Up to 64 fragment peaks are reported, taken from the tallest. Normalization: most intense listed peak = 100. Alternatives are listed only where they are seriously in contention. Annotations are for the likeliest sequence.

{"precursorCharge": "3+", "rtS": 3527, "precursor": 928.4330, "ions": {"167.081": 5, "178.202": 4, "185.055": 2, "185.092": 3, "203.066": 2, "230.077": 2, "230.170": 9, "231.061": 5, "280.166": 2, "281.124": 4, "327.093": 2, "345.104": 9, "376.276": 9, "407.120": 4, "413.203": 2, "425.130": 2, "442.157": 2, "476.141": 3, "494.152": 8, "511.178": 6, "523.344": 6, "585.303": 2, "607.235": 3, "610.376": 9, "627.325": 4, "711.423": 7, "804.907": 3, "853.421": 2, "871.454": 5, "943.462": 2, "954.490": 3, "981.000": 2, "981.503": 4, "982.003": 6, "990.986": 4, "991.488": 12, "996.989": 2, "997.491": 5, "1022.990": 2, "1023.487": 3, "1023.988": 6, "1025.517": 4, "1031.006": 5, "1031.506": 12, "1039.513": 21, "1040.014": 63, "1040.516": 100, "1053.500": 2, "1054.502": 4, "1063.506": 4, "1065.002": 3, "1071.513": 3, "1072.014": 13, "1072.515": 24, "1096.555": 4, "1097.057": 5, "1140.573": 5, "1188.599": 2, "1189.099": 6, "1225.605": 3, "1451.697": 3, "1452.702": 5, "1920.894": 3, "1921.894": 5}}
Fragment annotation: {"y1": 376.276, "y2": 523.344, "y3": 610.376, "y4": 711.423, "y5": 871.454, "y15^2": 1022.990, "y16^2": 1071.513, "b2": 231.061, "b3": 345.104, "b4": 442.157, "y6-CH4SO": 954.490, "y9-CH4SO": 1225.605, "y11-CH4SO": 1451.697, "y15-CH4SO^2": 990.986, "y16-CH4SO^2": 1039.513, "b3-H2O": 327.093, "b4-NH3": 425.130, "b5-H2O": 511.178, "a2": 203.066, "tag ion": 230.170, "y15^2 isotope": 1023.487, "y15^2 2nd isotope": 1023.988}
Best candidate: DDNPSLPPFERPEAEAM(ox)C(cam)TSFK(tmt) (prob. 0.80)
Neutral mass: 2782.277 Da

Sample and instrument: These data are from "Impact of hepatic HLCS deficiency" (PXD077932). The biological source of the sample is Mus musculus. Sample details: run type: fraction series; material: liver; genotype: Hlcs floxed; time: 24 h fasted; tmt mix: eGFP-injected control and iCre-injected Hlcs liver knockout; fraction: 20. The protein sample was treated with trypsin for digestion. Tandem mass spectra were obtained on Orbitrap Fusion Lumos by means of HCD fragmentation.